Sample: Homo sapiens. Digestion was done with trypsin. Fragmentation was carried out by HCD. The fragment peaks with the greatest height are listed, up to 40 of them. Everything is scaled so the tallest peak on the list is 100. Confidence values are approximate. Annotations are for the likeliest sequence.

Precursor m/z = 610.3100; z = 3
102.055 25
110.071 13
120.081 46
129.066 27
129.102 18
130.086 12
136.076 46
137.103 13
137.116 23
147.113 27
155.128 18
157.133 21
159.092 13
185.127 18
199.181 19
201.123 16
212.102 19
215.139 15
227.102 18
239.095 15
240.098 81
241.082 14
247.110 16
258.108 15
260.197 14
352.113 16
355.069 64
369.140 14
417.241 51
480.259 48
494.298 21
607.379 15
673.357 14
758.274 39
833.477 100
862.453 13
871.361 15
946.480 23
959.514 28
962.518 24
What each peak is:
102.055,E immonium
120.081,F immonium
129.102,y1-H2O
130.086,y1-NH3
147.113,y1
260.197,y2
417.241,y7(2+)
494.298,y4
607.379,y5
833.477,y7
962.518,y8
Match: (+42.01)-EQGPREQEPELSFLK (confidence 90%)
Modifications: acetylation on the N-terminus | Formula: C80H125N21O28 | Monoisotopic mass: 1827.9003 Da | Intensity explained: 34% | From protein: Pre-B-cell leukemia transcription factor-interacting protein 1 (PBXIP1, Q96AQ6) | Taxon: Homo sapiens